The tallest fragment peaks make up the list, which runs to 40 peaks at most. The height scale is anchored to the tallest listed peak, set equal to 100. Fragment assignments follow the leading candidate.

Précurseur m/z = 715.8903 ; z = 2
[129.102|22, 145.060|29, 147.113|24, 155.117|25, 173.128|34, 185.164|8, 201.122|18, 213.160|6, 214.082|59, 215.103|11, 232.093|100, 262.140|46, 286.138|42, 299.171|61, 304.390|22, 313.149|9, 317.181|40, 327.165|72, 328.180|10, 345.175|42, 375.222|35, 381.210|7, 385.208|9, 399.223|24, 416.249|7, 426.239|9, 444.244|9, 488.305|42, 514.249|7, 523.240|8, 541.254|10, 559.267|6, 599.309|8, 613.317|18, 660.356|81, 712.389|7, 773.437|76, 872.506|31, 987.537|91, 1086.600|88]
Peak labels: 232.093 is b3+, 987.537 is y9+, 1086.600 is y10+, 660.356 is y6+, 773.437 is y7+, 327.165 is b4-H2O+, 214.082 is b3-H2O+, 262.140 is y2+, 488.305 is y4+, 286.138 is LGD internal, 345.175 is b4+, 317.181 is a4+, 375.222 is y3+, 173.128 is SI-CO internal, 872.506 is y8+, 145.060 is b2+, 399.223 is LGDL internal, 147.113 is y1+, 129.102 is y1-H2O+, 201.122 is SI internal, 215.103 is VD internal, 541.254 is b6-H2O+, 444.244 is b5+, 385.208 is DVLG internal, 185.164 is IV-CO internal, 416.249 is a5+, 559.267 is b6+, 213.160 is IV internal
Sequence: SGSIVDVLGDLLDK
P(correct): 0.99
Calculated monoisotopic mass: 1429.7664 Da
Error: -0.3 ppm
Intensity explained: 85%
Protein: Uncharacterized protein (PCOR1329_LOCUS41944, A0ABN9TTR1)
Position in protein: 265-278
Precursor neutral mass: 1429.766 Da

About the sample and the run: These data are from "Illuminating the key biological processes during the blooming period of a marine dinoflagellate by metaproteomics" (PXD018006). The sample was prepared from Prorocentrum donghaiense. Recorded for this sample: material: cells (field phytoplankton); setting: coastal sea, dinoflagellate bloom area; extract: tryptic peptides, high-pH reversed-phase fraction. Digestion enzyme: trypsin. Peptides were fragmented with HCD and the spectra were recorded on Q Exactive HF.